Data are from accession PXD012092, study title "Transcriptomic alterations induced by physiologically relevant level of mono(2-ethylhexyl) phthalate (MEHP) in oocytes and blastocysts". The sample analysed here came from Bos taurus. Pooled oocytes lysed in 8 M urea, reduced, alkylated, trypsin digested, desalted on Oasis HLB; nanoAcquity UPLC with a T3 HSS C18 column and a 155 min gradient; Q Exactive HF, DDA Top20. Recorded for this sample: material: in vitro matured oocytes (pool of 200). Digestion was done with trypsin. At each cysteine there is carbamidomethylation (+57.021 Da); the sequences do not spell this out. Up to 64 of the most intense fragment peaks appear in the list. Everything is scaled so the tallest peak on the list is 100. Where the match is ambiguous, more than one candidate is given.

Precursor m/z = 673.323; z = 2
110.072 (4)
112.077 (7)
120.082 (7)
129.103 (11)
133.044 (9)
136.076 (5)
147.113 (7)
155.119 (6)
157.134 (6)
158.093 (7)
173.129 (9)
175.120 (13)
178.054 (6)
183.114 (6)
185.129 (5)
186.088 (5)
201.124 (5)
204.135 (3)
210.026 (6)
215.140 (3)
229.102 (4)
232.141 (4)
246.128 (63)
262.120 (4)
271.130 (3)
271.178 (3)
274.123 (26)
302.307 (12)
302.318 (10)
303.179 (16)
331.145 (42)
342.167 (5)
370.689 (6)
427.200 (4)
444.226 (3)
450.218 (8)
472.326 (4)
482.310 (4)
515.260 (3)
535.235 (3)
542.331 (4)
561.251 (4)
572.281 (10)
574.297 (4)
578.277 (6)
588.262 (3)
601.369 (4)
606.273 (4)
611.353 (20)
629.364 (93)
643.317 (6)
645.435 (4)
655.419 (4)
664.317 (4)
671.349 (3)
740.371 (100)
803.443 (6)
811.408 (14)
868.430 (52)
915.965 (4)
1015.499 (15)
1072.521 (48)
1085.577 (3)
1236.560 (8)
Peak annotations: 175.120: y1 +R; 232.141: y2 +G; 303.179: y3 +A; 515.260: y5 +PD; 572.281: y6 +G; 643.317: y7 +A; 740.371: y8 +P; 370.689: y8^2; 811.408: y9 +A; 868.430: y10 +G; 1015.499: y11 +F; 1072.521: y12 +G; 274.123: b2 +CL; 331.145: b3 +G; 535.235: b5 +FG; 606.273: b6 +A; 158.093: y1-17; 588.262: b6-18; 133.044: a1; 246.128: a2; 578.277: a6; 664.317: p-18^2; 262.120: internal GFG; 120.082: immonium F
Proposed sequence: CLGFGAPAGPDAGR
Est. probability: 99%
Mods: only the fixed ones
Formula: C57H88N18O18S
Monoisotopic mass: 1344.6245 Da
Share of listed intensity explained: 60%
Bonds covered: 11 of 13
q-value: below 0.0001
Measured neutral mass: 1344.631 Da
Residues whose order the peaks leave open: C1-L2, P10-D11